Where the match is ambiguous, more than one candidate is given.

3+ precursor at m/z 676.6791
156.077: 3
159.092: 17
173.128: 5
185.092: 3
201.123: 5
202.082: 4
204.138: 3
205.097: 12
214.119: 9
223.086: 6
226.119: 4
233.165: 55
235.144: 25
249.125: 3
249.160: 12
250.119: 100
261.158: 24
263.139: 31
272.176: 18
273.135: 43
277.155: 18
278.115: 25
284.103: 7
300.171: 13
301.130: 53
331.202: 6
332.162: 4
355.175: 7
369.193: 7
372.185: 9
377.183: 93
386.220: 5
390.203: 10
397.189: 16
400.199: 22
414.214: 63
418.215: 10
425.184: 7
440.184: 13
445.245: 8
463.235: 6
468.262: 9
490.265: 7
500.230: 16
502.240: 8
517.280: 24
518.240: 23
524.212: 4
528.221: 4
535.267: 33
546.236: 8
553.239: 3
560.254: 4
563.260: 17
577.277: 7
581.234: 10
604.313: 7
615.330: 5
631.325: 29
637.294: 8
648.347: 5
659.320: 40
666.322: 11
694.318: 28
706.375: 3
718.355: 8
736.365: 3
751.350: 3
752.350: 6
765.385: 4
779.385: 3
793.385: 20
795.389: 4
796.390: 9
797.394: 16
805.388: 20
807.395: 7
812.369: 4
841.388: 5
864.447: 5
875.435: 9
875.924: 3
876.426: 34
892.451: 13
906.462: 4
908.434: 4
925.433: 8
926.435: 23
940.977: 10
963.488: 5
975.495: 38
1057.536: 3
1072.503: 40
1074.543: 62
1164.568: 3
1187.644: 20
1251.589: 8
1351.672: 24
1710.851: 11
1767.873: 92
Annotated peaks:
- y4, 517.280
- y5 +S, 604.313
- y6 +N, 718.355
- y7 +S, 805.388
- y8 +A, 876.426
- y9 +V, 975.495
- y11 +IV, 1187.644
- y13^2+ +SH, 706.375
- y15^2+ +SD, 807.395
- y16 +P, 1710.851
- y17 +G, 1767.873
- y18^2+ +L, 940.977
- b2 +FL, 261.158
- b8, 841.388
- y10-NH3, 1057.536
- y17-H2O^2+, 875.435
- b3-H2O, 300.171
- b16-NH3^2+, 796.390
- b17-H2O^2+, 875.924
- a2, 233.165
- int(PSDSH), 524.212
- int(PSDSHI), 637.294
Putative peptide: FLGPSDSHIVVASNSPC[Carbamidomethyl]LK (prob. 0.99)
Elemental formula: C89H142N24O28S | Share of listed intensity explained: 25% | Cleavages seen: 12 of 18 | Protein match: Transducin beta-like protein 3 (Tbl3, Q8C4J7) | Measured neutral mass: 2027.015 Da

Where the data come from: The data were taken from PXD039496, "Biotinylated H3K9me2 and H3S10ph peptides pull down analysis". The specimen is from Mus musculus. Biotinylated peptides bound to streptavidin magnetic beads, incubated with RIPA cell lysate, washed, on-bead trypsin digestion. Conditions of this sample: strain: EGFP-SSC cell line; material: spermatogonial stem cell lysate; treatment: H3K9me2 peptide bait; time: 48 h differentiation co-culture; extract: biotin-streptavidin peptide pull-down, on-bead digest. For digestion, trypsin was used. Acquisition was done on Orbitrap Fusion Lumos. Fragment m/z values are singly charged equivalents where a charge could be assigned, and as recorded otherwise.